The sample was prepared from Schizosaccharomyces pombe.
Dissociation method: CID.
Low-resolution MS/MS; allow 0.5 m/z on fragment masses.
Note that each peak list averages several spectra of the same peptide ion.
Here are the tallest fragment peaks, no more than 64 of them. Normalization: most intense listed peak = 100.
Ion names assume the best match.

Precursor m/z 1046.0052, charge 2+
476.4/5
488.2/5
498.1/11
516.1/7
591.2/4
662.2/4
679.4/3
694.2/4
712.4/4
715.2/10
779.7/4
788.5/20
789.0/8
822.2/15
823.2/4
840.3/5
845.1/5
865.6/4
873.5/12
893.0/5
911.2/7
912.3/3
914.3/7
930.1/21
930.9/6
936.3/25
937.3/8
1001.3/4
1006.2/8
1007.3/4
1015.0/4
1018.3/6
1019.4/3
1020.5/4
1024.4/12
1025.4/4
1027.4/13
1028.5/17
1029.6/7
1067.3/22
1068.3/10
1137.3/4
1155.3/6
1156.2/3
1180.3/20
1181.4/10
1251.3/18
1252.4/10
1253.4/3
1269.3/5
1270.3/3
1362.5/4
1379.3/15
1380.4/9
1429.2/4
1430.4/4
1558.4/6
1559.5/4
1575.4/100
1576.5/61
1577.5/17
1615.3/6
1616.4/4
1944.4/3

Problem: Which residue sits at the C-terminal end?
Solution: K (lysine).

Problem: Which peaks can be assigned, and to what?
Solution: 488.2 [a5], 498.1 [b5-H2O], 516.1 [b5], 591.2 [y6], 662.2 [y7], 694.2 [b7-H2O], 788.5 [y15²⁺], 822.2 [y8], 840.3 [b8], 873.5 [y17²⁺], 911.2 [b9], 912.3 [b9 13C], 930.1 [y18²⁺], 936.3 [y9], 937.3 [y9 13C], 1024.4 [b10], 1025.4 [b10 13C], 1067.3 [y10], 1068.3 [y10 13C], 1180.3 [y11], 1181.4 [y11 13C], 1251.3 [y12], 1252.4 [y12 13C], 1362.5 [y13-NH3], 1379.3 [y13], 1380.4 [y13 13C], 1575.4 [y15], 1576.5 [y15 13C]

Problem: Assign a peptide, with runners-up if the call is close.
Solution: MTLGLPVQAIMNC(+57.02)ADNSGAK
Posterior probability: 99%

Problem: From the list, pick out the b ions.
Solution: b5, b8, b9 and b10.

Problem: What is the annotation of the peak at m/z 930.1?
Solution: m/z 930.1 is labelled y18²⁺, which refers to the last 18 residues (LGLPVQAIMNCADNSGAK), charge 2+.

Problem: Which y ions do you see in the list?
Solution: y6, y7, y8, y9, y10, y11, y12, y13, y15, y17 and y18.